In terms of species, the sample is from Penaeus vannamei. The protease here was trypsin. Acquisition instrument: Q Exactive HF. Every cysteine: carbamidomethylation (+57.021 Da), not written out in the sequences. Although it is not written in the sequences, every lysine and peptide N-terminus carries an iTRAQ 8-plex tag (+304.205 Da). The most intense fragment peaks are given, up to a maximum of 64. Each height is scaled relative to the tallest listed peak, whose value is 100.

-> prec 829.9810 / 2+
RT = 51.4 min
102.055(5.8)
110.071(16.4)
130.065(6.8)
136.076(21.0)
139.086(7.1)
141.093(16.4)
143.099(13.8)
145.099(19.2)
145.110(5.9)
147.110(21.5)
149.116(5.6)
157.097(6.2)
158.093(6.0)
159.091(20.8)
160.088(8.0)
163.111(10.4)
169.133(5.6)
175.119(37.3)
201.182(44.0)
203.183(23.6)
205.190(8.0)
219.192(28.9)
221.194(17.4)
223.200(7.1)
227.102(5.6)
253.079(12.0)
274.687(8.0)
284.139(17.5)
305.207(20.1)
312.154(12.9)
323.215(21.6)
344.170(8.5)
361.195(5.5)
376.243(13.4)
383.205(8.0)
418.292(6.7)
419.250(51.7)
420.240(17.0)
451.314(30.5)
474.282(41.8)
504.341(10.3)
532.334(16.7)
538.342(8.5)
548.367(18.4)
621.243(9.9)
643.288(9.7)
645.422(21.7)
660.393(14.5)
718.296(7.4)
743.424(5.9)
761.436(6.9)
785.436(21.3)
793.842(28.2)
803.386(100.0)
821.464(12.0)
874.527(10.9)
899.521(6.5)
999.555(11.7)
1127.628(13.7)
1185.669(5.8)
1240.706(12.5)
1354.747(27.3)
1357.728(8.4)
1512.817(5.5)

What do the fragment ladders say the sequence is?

The precursor, m/z 829.9810 with charge state 2+, has neutral mass 1657.947 Da.

Reading from the C-terminal end, the y series starts at water plus a proton (19.018):
y1 175.119: +156.101 = R
y2 361.195: +186.076 = W
y3 474.282: +113.087 = L/I
y ion 785.436: +311.154 = an open gap
y ion 999.555: +214.119 = a gap that fits L/I + T (order open)
y ion 1127.628: +128.073 = Q
y ion 1240.706: +113.078 = L/I
Whole peptide (MH+) minus the last y ion: 418.25 = N with the terminal +304.21

We read the b series from the N-terminus, starting from a proton (1.007):
b1 419.250: +418.243 = N with the terminal +304.21
b2 532.334: +113.084 = L/I
b3 660.393: +128.059 = Q
b4 761.436: +101.043 = T
b5 874.527: +113.091 = L/I
b ion 1185.669: +311.142 = an open gap
The last b ion falls 455.28 short of MH+ minus water, which corresponds to an open gap

Sequence with mass gaps: NLQTL<gap 311.142>LWR. Any L could be I.

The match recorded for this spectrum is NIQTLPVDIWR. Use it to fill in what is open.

PVD accounts for the 311.142 gap (calc. 311.148).
The whole peptide comes to 1657.946 Da, against 1657.947 measured.

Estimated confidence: 99%
Fragment ions: 158.093 is y1-NH3 | 159.091 is imm. W | 175.119 is y1 | 312.154 is int(PVD) | 344.170 is y2-NH3 | 361.195 is y2 | 419.250 is b1 | 474.282 is y3 | 504.341 is a2 | 532.334 is b2 | 660.393 is b3 | 743.424 is b4-H2O | 761.436 is b4 | 785.436 is y6 | 821.464 is precursor-NH3^2 | 874.527 is b5 | 999.555 is y8 | 1127.628 is y9 | 1185.669 is b8 | 1240.706 is y10